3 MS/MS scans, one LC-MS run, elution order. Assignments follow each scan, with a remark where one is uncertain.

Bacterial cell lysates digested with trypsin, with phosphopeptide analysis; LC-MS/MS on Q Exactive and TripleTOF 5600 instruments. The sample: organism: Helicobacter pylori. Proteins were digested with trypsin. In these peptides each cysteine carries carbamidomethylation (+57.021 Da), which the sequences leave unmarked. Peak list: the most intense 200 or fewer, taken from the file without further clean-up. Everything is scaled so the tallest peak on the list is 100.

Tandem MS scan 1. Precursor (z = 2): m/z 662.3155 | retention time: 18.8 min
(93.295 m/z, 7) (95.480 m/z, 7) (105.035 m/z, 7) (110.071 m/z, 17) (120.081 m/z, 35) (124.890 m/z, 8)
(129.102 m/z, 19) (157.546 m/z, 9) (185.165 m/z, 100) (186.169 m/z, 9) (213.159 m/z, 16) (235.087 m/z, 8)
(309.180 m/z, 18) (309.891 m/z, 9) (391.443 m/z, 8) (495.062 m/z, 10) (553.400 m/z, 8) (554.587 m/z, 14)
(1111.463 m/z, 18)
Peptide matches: {"VISEDFSDHFK": 0.60}
Fragment assignments: 1111.463 (y9) | 213.159 (b2) | 129.102 (y1-H2O) | 185.165 (a2) | 110.071 (imm(H)) | 120.081 (imm(F)) | 186.169 (a2 iso1)

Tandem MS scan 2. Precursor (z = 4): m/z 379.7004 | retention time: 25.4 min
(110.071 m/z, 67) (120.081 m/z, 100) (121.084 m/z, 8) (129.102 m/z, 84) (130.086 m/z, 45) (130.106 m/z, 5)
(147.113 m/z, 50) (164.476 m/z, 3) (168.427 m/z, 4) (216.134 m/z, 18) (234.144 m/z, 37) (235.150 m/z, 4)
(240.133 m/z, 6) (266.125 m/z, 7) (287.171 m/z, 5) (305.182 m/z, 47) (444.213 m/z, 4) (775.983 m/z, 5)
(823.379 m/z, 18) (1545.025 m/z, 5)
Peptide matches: {"KEADELHQFLASK": 0.90}
Mods: none; Theoretical neutral mass: 1514.7729 Da; Bond coverage: 5 of 12
Fragment assignments: 147.113 (y1) | 234.144 (y2) | 305.182 (y3) | 444.213 (b4) | 823.379 (b7) | 129.102 (y1-H2O) | 130.086 (y1-NH3) | 216.134 (y2-H2O) | 287.171 (y3-H2O) | 240.133 (b2-H2O) | 266.125 (int(HQ)) | 110.071 (imm(H)) | 120.081 (imm(F)) | 121.084 (imm(F) iso1) | 130.106 (y1-H2O iso1) | 235.150 (y2 iso1)

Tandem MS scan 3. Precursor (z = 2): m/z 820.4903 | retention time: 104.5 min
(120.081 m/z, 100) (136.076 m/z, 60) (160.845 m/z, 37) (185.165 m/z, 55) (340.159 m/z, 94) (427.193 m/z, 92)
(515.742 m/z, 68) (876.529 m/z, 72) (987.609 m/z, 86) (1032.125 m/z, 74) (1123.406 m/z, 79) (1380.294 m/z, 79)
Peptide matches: {"TTHSILTLLSGIQKK": 0.60}
Fragment assignments: 987.609 (y9) | 340.159 (b3) | 427.193 (b4)